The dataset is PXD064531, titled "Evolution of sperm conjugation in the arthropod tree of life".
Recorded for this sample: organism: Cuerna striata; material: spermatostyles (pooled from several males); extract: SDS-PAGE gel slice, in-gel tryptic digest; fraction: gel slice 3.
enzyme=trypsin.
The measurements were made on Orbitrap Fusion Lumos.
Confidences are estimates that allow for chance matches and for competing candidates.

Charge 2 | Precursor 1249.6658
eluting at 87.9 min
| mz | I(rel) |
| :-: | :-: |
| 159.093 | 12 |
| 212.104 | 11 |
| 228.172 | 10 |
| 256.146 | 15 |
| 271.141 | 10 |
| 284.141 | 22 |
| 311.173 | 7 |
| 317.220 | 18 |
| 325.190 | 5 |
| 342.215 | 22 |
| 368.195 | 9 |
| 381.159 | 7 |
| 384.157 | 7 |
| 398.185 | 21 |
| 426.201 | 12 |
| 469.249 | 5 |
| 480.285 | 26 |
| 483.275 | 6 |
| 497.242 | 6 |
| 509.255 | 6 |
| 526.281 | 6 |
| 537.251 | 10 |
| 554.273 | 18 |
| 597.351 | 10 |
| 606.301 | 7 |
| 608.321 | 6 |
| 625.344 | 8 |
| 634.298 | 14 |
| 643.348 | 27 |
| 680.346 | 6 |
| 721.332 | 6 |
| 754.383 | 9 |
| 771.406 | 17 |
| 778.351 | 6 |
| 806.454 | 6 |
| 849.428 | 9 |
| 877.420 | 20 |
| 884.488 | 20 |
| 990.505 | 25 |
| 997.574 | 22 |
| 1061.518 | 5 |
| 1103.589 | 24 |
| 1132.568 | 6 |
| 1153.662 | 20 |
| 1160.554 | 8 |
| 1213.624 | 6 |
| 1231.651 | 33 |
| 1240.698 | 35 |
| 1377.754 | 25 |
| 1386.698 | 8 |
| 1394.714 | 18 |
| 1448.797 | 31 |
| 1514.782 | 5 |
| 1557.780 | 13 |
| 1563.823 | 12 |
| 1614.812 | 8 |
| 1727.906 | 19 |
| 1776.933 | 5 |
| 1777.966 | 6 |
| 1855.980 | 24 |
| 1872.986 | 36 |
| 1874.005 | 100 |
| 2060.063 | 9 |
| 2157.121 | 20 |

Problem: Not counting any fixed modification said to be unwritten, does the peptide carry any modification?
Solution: No, none to report.

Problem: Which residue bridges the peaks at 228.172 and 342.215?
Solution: With a residue mass of 114.043, asparagine (N) matches the gap of 114.043.

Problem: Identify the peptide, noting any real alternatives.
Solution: VKNPWPNVDAHSGVLLQYYGLK [0.99]

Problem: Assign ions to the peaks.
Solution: immonium W = 159.093 | int NP = 212.104 | b2 = 228.172 | int PW-CO = 256.146 | int PW = 284.141 | int PNV = 311.173 | y3 = 317.220 | b3-NH3 = 325.190 | b3 = 342.215 | int YYG = 384.157 | int NPW = 398.185 | int PNVD = 426.201 | y4 = 480.285 | int YYGL = 497.242 | int KNPW = 526.281 | a5 = 597.351 | b5-NH3 = 608.321 | b5 = 625.344 | int PNVDAH = 634.298 | y5 = 643.348 | y6-NH3 = 754.383 | y6 = 771.406 | y7 = 884.488 | y8 = 997.574 | y10 = 1153.662 | y11 = 1240.698 | y12 = 1377.754 | y13 = 1448.797 | y14 = 1563.823 | b16 = 1727.906 | y16 = 1776.933 | b17 = 1855.980 | y17 = 1874.005 | y18 = 2060.063 | y19 = 2157.121

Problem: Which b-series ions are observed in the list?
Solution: b2, b3, b5, b16 and b17.

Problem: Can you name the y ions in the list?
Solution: y3, y4, y5, y6, y7, y8, y10, y11, y12, y13, y14, y16, y17, y18 and y19.

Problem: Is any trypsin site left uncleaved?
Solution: Total missed: 1 (after K2).